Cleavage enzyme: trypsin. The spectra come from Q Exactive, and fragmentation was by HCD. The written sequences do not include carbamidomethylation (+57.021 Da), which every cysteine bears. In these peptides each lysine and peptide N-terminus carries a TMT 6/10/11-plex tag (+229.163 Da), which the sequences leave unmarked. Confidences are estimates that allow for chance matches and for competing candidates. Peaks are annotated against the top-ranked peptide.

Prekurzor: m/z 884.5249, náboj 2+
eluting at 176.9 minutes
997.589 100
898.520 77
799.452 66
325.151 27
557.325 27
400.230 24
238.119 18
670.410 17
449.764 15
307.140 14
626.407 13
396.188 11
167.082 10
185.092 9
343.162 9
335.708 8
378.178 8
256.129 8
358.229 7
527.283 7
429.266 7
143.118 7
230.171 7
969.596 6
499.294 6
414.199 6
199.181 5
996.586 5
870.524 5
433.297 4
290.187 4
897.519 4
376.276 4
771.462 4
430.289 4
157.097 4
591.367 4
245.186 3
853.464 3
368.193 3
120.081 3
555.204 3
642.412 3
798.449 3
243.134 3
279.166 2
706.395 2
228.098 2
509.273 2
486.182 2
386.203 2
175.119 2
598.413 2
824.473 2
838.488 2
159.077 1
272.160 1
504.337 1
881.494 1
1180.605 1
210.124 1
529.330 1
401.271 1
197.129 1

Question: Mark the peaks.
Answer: 245.186 y2, 771.462 y8, 870.524 y9, 969.596 y10, 358.229 b1, 429.266 b2, 557.325 b3, 670.410 b4, 799.452 b5, 898.520 b6, 997.589 b7, 881.494 b6-NH3, 401.271 a2, 529.330 a3, 642.412 a4, 157.097 internal PS-CO, 159.077 internal SA, 167.082 internal PS-H2O, 185.092 internal PS, 197.129 internal VP, 238.119 internal PSA-H2O, 243.134 internal IE, 256.129 internal PSA, 272.160 internal SAL, 343.162 internal PSAS, 414.199 internal PSASA, 527.283 internal PSASAL, 230.171 intact tag

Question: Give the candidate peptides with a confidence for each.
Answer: QAQIEVVPSASALII
Certainty: confident

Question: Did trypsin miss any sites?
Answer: It has none.

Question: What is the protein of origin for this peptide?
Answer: Large ribosomal subunit protein uL11 (RPL12, P30050), residues 68 to 82.